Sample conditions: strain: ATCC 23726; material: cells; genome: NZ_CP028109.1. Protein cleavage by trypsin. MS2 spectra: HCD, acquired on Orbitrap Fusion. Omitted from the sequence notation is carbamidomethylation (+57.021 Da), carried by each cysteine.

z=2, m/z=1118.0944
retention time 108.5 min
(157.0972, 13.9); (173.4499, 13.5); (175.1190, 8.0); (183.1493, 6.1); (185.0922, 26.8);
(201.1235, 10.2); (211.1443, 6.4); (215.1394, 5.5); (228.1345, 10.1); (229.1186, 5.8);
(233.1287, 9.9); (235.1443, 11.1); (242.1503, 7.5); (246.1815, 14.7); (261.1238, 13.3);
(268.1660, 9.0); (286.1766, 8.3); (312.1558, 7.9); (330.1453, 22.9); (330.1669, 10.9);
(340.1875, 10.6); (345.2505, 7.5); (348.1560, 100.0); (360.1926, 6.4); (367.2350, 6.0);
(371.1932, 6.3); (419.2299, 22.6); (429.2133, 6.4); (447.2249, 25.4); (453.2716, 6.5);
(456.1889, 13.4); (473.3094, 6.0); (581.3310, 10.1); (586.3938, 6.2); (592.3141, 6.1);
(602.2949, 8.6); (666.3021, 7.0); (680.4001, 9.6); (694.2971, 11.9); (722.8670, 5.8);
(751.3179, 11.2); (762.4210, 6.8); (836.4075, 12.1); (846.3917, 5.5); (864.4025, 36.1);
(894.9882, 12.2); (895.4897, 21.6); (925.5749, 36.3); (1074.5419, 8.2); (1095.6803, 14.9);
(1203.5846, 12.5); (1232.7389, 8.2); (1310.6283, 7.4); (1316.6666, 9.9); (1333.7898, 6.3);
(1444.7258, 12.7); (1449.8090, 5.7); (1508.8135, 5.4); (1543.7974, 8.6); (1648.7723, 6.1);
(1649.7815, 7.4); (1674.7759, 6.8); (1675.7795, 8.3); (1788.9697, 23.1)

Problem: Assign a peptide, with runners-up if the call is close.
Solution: SPYVPGWDTHGLPIELQVVK (confidence 99%)

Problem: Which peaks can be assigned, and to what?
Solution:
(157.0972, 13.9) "a2"; (173.4499, 13.5) "?"; (175.1190, 8.0) "?"; (183.1493, 6.1) "int. LP-CO"; (185.0922, 26.8) "b2";
(201.1235, 10.2) "?"; (211.1443, 6.4) "int. LP"; (215.1394, 5.5) "?"; (228.1345, 10.1) "int. QV"; (229.1186, 5.8) "?";
(233.1287, 9.9) "int. PY-CO"; (235.1443, 11.1) "?"; (242.1503, 7.5) "int. LQ"; (246.1815, 14.7) "y2"; (261.1238, 13.3) "int. PY";
(268.1660, 9.0) "int. GLP"; (286.1766, 8.3) "?"; (312.1558, 7.9) "?"; (330.1453, 22.9) "b3-H2O"; (330.1669, 10.9) "?";
(340.1875, 10.6) "int. PIE"; (345.2505, 7.5) "y3"; (348.1560, 100.0) "b3"; (360.1926, 6.4) "int. PYV"; (367.2350, 6.0) "?";
(371.1932, 6.3) "int. ELQ"; (419.2299, 22.6) "a4"; (429.2133, 6.4) "b4-H2O"; (447.2249, 25.4) "b4"; (453.2716, 6.5) "int. LPIE";
(456.1889, 13.4) "int. PGWD"; (473.3094, 6.0) "y4"; (581.3310, 10.1) "int. PIELQ"; (586.3938, 6.2) "y5"; (592.3141, 6.1) "?";
(602.2949, 8.6) "?"; (666.3021, 7.0) "?"; (680.4001, 9.6) "int. PIELQV"; (694.2971, 11.9) "int. PGWDTH"; (722.8670, 5.8) "?";
(751.3179, 11.2) "?"; (762.4210, 6.8) "?"; (836.4075, 12.1) "?"; (846.3917, 5.5) "?"; (864.4025, 36.1) "?";
(894.9882, 12.2) "y16++"; (895.4897, 21.6) "y16++ isotope"; (925.5749, 36.3) "y8"; (1074.5419, 8.2) "?"; (1095.6803, 14.9) "y10";
(1203.5846, 12.5) "?"; (1232.7389, 8.2) "y11"; (1310.6283, 7.4) "b12"; (1316.6666, 9.9) "?"; (1333.7898, 6.3) "y12";
(1444.7258, 12.7) "?"; (1449.8090, 5.7) "?"; (1508.8135, 5.4) "?"; (1543.7974, 8.6) "?"; (1648.7723, 6.1) "?";
(1649.7815, 7.4) "?"; (1674.7759, 6.8) "?"; (1675.7795, 8.3) "?"; (1788.9697, 23.1) "y16"

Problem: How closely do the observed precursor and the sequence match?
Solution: The mass error is +0.3 ppm, as the calculated m/z is 1118.0941.

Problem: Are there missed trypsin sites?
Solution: No, none.

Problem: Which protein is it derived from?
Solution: Isoleucine--tRNA ligase (ileS, Q8RH47), residues 91 to 110.